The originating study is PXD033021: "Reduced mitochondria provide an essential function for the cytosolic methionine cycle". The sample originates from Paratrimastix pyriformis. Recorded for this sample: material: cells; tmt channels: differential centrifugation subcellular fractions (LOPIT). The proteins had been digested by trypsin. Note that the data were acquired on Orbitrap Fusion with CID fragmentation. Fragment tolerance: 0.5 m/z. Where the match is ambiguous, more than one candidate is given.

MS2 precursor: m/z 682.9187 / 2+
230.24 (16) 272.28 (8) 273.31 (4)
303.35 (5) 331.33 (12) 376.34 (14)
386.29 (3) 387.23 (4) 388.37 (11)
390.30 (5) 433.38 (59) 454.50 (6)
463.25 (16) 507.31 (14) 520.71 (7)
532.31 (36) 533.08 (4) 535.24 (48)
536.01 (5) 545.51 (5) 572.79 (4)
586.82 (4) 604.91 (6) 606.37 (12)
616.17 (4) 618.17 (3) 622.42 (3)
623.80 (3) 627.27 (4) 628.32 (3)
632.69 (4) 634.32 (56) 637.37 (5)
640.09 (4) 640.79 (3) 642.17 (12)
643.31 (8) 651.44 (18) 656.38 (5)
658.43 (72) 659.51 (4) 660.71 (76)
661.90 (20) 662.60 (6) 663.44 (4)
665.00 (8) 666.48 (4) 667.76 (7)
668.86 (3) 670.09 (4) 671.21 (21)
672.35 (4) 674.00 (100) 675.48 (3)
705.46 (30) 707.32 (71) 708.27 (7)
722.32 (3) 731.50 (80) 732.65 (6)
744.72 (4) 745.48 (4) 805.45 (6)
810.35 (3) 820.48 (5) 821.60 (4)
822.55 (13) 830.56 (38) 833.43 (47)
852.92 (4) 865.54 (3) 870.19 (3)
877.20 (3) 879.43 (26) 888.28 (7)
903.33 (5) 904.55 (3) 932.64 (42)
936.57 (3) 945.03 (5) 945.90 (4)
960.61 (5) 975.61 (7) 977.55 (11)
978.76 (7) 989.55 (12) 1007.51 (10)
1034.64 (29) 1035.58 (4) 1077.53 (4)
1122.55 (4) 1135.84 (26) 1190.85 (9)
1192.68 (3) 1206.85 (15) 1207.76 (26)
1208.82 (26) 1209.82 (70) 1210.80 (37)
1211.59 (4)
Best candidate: (tmt)-TGFVAQVGK(tmt)
Posterior probability: 0.99
Formula: C57[13C]8H107N13[15N]2O16; Explained intensity: 51%; Backbone bonds with an ion: 8 of 8; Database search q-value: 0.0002; From protein: Eukaryotic translation initiation factor 2 subunit beta (PAPYR_1563, A0ABQ8URW9); Residues whose order the peaks leave open: none
Peak labels: 376.34 = y1, 433.38 = y2, 532.31 = y3, 660.71 = y4, 731.50 = y5, 830.56 = y6, 977.55 = y7, 1034.64 = y8, 331.33 = b1, 388.37 = b2, 535.24 = b3, 634.32 = b4, 705.46 = b5, 833.43 = b6, 932.64 = b7, 989.55 = b8, 960.61 = y7-NH3, 303.35 = a1, 507.31 = a3, 606.37 = a4, 674.00 = precursor-H2O(2+), 661.90 = y4 13C, 732.65 = y5 13C, 1035.58 = y8 13C